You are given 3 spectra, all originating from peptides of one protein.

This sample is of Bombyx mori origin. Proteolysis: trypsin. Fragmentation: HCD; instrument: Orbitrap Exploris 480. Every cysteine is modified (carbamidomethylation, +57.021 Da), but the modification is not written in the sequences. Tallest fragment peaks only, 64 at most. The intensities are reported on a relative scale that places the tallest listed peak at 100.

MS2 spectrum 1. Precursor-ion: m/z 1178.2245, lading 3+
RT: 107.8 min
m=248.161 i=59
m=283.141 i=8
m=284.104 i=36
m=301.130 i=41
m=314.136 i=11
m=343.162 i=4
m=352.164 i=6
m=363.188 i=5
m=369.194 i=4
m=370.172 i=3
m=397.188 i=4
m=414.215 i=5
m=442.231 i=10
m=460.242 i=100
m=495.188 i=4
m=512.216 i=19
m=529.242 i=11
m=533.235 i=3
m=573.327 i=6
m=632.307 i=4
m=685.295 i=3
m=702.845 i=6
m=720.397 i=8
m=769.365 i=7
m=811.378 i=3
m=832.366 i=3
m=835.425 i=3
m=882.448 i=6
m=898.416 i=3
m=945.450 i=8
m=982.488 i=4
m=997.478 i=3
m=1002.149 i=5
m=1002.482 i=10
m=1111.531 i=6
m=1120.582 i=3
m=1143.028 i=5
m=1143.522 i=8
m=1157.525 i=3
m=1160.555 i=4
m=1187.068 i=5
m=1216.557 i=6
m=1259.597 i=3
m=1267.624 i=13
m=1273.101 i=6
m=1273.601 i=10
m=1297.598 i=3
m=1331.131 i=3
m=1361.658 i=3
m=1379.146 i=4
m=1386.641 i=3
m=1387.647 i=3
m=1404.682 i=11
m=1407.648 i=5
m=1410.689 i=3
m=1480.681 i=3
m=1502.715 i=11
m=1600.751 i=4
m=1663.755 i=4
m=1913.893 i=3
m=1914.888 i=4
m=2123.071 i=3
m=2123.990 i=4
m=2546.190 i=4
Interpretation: WNLDPNASYVHICTNETIHGVEFDFIPDTK, 0.99
Assignments: 248.16 y2; 363.19 y3; 460.24 y4; 573.33 y5; 720.40 y6; 835.43 y7; 982.49 y8; 1111.53 y9; 1267.62 y11; 1404.68 y12; 702.85 y12^2; 1187.07 y20^2; 1361.66 y23^2; 1502.72 y26^2; 301.13 b2; 414.22 b3; 529.24 b4; 811.38 b7; 898.42 b8; 1297.60 b11; 1410.69 b12; 1480.68 b25^2; 442.23 y4-H2O; 1387.65 y12-NH3; 284.10 b2-NH3; 397.19 b3-NH3; 512.22 b4-NH3; 1143.52 b10-NH3; 283.14 internal-PNA; 314.14 internal-PDT; 343.16 internal-NLD; 370.17 internal-PNAS; 533.24 internal-PNASY; 632.31 internal-PNASYV

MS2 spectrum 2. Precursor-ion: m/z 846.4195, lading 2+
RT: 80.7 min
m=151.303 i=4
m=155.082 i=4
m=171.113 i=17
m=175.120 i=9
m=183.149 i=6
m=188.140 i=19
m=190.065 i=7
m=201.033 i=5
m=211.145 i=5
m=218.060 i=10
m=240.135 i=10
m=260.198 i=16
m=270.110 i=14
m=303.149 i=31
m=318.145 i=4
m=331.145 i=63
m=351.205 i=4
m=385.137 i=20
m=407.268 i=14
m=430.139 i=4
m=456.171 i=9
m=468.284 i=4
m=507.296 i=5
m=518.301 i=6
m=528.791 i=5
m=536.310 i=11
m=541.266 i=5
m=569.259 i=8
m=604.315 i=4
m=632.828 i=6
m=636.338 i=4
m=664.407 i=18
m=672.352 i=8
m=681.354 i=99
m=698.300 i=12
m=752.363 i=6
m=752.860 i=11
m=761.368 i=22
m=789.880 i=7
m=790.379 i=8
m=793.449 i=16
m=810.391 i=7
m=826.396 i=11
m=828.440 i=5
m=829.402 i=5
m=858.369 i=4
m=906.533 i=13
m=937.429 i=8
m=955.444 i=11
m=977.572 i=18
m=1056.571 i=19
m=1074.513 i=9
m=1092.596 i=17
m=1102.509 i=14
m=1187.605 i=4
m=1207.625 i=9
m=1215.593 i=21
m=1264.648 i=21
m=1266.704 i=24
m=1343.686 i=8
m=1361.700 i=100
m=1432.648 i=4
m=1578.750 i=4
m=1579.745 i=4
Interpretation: IGCPGDDALEKEFLK, 0.99
Assignments: 260.20 y2; 407.27 y3; 536.31 y4; 664.41 y5; 793.45 y6; 906.53 y7; 977.57 y8; 1092.60 y9; 1207.63 y10; 604.32 y10^2; 1264.65 y11; 632.83 y11^2; 1361.70 y12; 681.35 y12^2; 761.37 y13^2; 1578.75 y14; 789.88 y14^2; 171.11 b2; 331.15 b3; 1432.65 b13; 518.30 y4-H2O; 1343.69 y12-H2O; 672.35 y12-H2O^2; 752.36 y13-H2O^2; 752.86 y13-NH3^2; 303.15 a3; 155.08 internal-PG; 190.07 internal-GC-CO; 218.06 internal-GC; 270.11 internal-PGD; 385.14 internal-PGDD; 430.14 internal-CPGD; 456.17 internal-PGDDA; 569.26 internal-PGDDAL; 790.38 y14^2 iso1; 1579.75 y14 iso1

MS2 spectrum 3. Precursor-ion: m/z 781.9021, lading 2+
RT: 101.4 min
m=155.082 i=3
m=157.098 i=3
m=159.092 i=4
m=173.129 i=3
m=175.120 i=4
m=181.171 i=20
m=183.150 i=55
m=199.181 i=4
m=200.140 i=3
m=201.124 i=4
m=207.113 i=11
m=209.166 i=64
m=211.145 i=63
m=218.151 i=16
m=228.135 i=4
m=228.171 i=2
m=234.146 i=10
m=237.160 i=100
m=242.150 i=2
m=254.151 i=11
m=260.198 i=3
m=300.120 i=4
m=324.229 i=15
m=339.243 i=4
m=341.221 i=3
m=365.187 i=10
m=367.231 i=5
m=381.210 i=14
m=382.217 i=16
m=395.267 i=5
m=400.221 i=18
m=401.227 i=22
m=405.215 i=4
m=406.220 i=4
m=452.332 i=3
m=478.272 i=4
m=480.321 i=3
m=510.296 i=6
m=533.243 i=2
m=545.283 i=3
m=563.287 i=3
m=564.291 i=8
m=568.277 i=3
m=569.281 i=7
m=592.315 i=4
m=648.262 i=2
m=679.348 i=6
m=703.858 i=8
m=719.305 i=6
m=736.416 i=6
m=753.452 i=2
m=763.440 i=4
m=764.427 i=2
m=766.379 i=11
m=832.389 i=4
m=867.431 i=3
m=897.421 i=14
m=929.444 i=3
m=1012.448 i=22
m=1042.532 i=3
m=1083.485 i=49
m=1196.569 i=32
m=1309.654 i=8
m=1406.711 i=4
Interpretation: GVPLIADMSSNIMSK, 0.99
Assignments: 234.15 y2; 365.19 y3; 478.27 y4; 592.32 y5; 679.35 y6; 766.38 y7; 897.42 y8; 1012.45 y9; 1083.49 y10; 1196.57 y11; 1309.65 y12; 1406.71 y13; 703.86 y13^2; 157.10 b2; 254.15 b3; 367.23 b4; 480.32 b5; 533.24 y10-H2O^2; 339.24 a4; 324.23 internal-PLI; 395.27 internal-PLIA; 510.30 internal-PLIAD

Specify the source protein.
Phosphoserine aminotransferase (692964, Q2F5M8).

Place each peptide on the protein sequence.
WNLDPNASYVHICTNETIHGVEFDFIPDTK (135-164), GVPLIADMSSNIMSK (165-179), IGCPGDDALEKEFLK (302-316).

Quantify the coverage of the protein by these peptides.
16%, that is 60 of 364 residues.